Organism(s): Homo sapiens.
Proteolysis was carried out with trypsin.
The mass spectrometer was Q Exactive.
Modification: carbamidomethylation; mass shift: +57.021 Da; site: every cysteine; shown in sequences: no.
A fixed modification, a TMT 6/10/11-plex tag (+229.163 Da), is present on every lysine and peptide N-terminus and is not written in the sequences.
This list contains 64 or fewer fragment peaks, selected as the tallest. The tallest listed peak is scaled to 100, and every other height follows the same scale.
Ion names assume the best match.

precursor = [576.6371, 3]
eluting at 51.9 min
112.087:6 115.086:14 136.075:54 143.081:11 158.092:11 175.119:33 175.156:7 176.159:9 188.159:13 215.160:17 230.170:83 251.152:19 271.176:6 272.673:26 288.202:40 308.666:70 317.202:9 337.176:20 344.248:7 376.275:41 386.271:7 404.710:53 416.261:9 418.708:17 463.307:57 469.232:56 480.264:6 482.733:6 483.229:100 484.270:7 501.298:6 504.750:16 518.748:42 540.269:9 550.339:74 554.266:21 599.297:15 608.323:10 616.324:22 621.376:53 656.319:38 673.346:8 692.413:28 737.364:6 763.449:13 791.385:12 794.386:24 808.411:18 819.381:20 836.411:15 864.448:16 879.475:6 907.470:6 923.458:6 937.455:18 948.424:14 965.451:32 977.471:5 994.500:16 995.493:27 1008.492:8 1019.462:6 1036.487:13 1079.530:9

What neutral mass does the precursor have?
From (m/z − 1.00728) × 3 we get 1726.889 Da.

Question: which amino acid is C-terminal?
Lysine (K).

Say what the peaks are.
y_1 +K = 376.275, y_2 +S = 463.307, y_3 +S = 550.339, y_4 +A = 621.376, y_5 +A = 692.413, y_6 +A = 763.449, b_1 +R = 386.271, b_2 +D = 501.298, b_2 2+ = 251.152, b_3 +D = 616.324, b_3 2+ = 308.666, b_4 +G = 673.346, b_4 2+ = 337.176, b_5 +Y = 836.411, b_5 2+ = 418.708, b_6 +E = 965.451, b_6 2+ = 483.229, b_7 +A = 1036.487, b_7 2+ = 518.748, b_8 2+ +A = 554.266, b_2-NH3 = 484.270, b_3-NH3 = 599.297, b_4-NH3 = 656.319, b_5-NH3 = 819.381, b_6-NH3 = 948.424, b_7-NH3 = 1019.462, a_5 = 808.411, a_6 = 937.455, a_7 = 1008.492, precursor 2+ = 864.448, internal AA-CO = 115.086, internal AA = 143.081, Imm-R-NH3 = 112.087, Imm-Y = 136.075, cleaved tag = 230.170

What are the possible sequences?
RDDGYEAAASSK
Estimated confidence: confident

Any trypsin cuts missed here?
The number of missed sites is 1: after R1.

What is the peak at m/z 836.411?
m/z 836.411 represents b_5, namely the first 5 residues (RDDGY), charge 1+.

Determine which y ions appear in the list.
y1, y2, y3, y4, y5 and y6.

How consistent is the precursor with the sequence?
Compared with the calculated m/z (576.6370), the error amounts to +0.2 ppm.